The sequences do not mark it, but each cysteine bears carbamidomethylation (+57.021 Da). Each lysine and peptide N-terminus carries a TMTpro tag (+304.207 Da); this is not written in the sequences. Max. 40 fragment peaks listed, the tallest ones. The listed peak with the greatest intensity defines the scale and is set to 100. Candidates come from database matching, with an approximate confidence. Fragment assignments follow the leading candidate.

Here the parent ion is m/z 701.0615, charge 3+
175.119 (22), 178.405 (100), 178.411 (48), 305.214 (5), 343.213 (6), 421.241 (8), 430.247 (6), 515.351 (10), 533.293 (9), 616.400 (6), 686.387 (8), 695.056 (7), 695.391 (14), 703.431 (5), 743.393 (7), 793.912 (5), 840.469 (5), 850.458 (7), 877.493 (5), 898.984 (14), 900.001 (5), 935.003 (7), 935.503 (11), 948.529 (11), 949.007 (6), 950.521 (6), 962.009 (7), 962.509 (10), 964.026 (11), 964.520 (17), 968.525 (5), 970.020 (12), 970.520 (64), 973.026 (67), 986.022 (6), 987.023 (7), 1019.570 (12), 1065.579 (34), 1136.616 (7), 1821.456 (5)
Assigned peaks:
y9-NH3 1065.579
y1 175.119
b16 2+ isotope 964.520
prec-NH3 3+ 695.391
b8 1019.570
b7 948.529
b16 2+ 964.026
b2 515.351
y9-NH3 2+ 533.293
y10-NH3 1136.616
y16 2+ 850.458
prec-H2O 3+ 695.056
y14 2+ 743.393
b3 616.400
y15 2+ 793.912
y7-NH3 840.469
b4 703.431
b15 2+ 900.001
b6 877.493
tag ion 305.214
y8-NH3 968.525
ID: PLTSSSAAPQRPISTQR
Posterior probability: 99%
Alternative assignments: none
Mods: only the fixed ones | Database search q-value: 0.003 | Source protein: Microtubule-associated protein RP/EB family member 1 (MAPRE1, Q15691) | Organism: Homo sapiens | Observed mass: 2100.163 Da | Order not fixed by the main ion series: P9-T15

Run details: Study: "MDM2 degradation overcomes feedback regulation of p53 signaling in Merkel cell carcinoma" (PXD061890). The sample was prepared from Homo sapiens. The protease here was trypsin. The measurements used Orbitrap Fusion Lumos as the mass spectrometer and HCD for fragmentation.